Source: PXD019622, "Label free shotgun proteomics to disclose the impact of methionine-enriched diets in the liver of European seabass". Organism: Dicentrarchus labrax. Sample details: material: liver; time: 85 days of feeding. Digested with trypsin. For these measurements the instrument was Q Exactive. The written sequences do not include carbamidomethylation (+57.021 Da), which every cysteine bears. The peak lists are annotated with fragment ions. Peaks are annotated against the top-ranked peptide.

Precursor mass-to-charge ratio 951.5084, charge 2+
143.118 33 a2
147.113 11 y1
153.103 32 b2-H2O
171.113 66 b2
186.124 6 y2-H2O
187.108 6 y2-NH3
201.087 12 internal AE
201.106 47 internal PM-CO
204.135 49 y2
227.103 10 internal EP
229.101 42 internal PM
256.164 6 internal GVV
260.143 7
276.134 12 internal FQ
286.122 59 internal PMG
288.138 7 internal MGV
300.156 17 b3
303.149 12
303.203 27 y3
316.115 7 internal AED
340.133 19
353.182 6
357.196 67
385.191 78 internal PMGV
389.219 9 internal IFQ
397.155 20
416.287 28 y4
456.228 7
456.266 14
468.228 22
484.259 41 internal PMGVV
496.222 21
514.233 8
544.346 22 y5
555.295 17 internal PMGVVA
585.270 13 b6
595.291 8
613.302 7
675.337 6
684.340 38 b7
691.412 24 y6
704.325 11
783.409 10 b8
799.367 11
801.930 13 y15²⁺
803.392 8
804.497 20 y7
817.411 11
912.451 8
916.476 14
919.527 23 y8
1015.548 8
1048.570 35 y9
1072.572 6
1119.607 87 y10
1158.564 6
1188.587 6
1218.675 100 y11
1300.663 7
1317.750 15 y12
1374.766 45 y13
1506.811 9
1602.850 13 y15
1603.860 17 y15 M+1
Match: VAEPMGVVAEDIFQLVGK (prob. 99%)
Calculated mass: 1900.9968 Da | Bond coverage: 15 of 17 | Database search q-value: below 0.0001 | From protein: N-acetylneuraminate-9-phosphate synthase (LOC127354883, A0A8C4GHR8) | Protein positions: 316-333 | Protein's organism: Dicentrarchus labrax | Observed mass: 1901.002 Da | Stretches of unproven order: V1-A2, P4-M5